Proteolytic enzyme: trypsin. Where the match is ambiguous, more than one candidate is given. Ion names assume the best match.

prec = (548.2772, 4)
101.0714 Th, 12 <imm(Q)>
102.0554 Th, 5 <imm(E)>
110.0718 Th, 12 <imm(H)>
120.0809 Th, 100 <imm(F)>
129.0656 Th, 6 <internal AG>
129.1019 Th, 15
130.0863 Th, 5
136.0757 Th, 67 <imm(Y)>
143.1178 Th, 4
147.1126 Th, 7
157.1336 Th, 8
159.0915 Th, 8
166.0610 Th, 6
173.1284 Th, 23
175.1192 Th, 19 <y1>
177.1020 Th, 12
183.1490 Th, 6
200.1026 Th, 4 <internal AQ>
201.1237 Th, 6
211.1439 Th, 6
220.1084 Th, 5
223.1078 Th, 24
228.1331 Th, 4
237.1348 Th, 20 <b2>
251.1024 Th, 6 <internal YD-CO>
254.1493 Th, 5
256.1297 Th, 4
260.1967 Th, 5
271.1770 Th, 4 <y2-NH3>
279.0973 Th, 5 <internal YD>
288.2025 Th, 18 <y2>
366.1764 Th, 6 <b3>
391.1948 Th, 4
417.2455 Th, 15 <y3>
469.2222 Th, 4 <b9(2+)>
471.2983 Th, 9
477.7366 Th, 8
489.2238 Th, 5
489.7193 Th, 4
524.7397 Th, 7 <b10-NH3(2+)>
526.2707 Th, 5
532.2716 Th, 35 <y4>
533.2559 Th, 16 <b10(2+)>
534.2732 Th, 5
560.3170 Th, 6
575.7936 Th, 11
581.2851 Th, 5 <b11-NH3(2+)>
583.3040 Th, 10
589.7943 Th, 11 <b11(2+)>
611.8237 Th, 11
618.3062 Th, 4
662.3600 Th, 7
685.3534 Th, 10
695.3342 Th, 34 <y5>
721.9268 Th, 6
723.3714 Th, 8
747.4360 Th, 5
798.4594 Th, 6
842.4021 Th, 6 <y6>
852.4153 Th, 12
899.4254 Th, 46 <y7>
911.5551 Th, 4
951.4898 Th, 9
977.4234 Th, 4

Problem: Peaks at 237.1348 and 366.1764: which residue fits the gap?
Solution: Here the gap is 129.0416, a match for glutamate (E) with its residue mass of 129.0426.

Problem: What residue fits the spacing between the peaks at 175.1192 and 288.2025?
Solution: The residue matching the gap of 113.0833 is leucine or isoleucine (L/I), residue mass 113.0841.

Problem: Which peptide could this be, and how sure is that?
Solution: VHEEDKAGAQLIGFYDEIR 99%

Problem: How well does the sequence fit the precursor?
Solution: Expected m/z 548.2761; deviation +2.0 ppm.

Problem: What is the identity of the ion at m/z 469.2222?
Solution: m/z: 469.2222 | Ion: b9(2+) | Description: the first 9 residues (VHEEDKAGA), charge 2+

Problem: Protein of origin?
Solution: Inter-alpha-trypsin inhibitor heavy chain H5 (Itih5, Q8BJD1), residues 461 to 479.

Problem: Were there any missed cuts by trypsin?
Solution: The count is 1, after K6.